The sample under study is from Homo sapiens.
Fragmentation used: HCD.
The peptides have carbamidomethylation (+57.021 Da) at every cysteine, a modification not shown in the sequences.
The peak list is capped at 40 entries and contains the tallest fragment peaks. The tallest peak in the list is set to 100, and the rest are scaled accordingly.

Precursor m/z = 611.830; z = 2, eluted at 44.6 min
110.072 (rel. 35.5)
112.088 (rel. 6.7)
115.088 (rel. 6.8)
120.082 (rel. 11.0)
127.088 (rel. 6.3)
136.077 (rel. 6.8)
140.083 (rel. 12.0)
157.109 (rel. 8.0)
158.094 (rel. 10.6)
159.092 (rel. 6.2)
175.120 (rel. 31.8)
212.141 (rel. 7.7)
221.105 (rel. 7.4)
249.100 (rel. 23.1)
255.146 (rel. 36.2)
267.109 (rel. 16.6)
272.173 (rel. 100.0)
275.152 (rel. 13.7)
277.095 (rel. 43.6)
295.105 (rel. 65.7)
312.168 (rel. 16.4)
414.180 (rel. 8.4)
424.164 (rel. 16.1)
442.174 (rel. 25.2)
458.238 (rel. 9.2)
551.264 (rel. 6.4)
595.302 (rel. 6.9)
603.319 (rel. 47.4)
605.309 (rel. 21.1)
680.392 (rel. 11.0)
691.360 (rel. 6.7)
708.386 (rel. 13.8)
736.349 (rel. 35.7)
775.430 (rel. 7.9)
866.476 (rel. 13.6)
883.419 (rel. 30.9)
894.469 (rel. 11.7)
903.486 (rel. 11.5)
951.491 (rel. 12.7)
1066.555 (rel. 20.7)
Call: RYQFLWGPR (prob. 99%)
Mods: none | Share of listed intensity explained: 50% | Bonds covered: 8 of 8
Interpreted peaks: 272.173 = y2, 603.319 = parent-NH3(2+), 255.146 = y2-NH3, 175.120 = y1, 1066.555 = y8, 312.168 = y3-NH3, 708.386 = b5, 866.476 = a6, 951.491 = b7, 894.469 = b6, 903.486 = y7, 680.392 = a5, 120.082 = immonium F, 158.094 = y1-NH3, 157.109 = y1-H2O, 775.430 = y6, 595.302 = b4, 136.077 = immonium Y, 691.360 = b5-NH3, 112.088 = immonium R-NH3, 159.092 = immonium W